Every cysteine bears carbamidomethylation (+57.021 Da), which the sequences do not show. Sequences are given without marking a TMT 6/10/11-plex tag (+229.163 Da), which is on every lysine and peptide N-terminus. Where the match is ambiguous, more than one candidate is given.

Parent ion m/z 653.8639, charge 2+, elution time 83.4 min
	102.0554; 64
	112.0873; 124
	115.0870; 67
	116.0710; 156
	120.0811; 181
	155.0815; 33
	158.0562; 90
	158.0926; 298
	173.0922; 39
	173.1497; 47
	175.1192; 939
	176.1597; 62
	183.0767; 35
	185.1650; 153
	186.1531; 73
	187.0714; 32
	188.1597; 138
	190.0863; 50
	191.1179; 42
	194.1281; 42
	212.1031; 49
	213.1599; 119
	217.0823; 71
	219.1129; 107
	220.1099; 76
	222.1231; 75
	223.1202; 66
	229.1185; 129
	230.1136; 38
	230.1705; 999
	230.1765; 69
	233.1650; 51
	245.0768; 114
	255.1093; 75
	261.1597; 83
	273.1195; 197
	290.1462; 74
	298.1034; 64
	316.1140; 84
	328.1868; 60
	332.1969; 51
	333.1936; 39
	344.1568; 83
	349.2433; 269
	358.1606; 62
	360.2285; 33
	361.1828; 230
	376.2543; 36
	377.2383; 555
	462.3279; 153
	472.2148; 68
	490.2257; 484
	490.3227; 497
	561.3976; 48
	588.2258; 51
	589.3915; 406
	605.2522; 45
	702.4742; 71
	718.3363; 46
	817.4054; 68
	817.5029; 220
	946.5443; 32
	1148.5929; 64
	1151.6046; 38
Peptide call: FLVLDEADR
Probability: 0.85
Also possible: FLVIDEADR - 0.15
The sequence fits with Ile and with Leu.
Chemical formula: C56[13C]4H96N13[15N]O18
Error: +0.1 ppm
Measured neutral mass: 1305.713 Da
Fragment assignments (top candidate): 230.17 [cleaved tag] | 175.12 [y1] | 377.24 [b1] | 490.32 [b2] | 490.23 [y4] | 589.39 [b3] | 158.09 [y1-NH3] | 349.24 [a1] | 361.18 [y3] | 817.50 [b5] | 273.12 [y2-NH3] | 120.08 [imm(F)] | 185.17 [internal LV-CO] | 462.33 [a2] | 229.12 [internal LD] | 112.09 [imm(R-NH3)] | 213.16 [internal LV] | 245.08 [internal DE] | 316.11 [internal DEA] | 344.16 [y3-NH3] | 290.15 [y2] | 217.08 [internal DE-CO] | 702.47 [b4] | 472.21 [y4-H2O] | 817.41 [y7] | 298.10 [internal DEA-H2O] | 102.06 [imm(E)] | 358.16 [internal LDE] | 328.19 [internal VLD] | 588.23 [y5-NH3] | 561.40 [a3] | 718.34 [y6] | 605.25 [y5] | 946.54 [b6] | 187.07 [internal AD]

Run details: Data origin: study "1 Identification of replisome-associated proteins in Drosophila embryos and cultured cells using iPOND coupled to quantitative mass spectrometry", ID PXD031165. Sample source (organism): Drosophila melanogaster. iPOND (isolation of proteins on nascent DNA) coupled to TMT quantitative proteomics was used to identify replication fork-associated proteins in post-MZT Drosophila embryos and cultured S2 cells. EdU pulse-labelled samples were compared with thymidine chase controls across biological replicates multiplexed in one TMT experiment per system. The sample: material: whole embryos; time: 3-5 h after egg laying (post-MZT); extract: iPOND streptavidin pull-down of EdU-labelled nascent chromatin; multiplexed conditions: EdU pulse and thymidine chase replicates. Cleavage enzyme: trypsin. Fragmentation by HCD.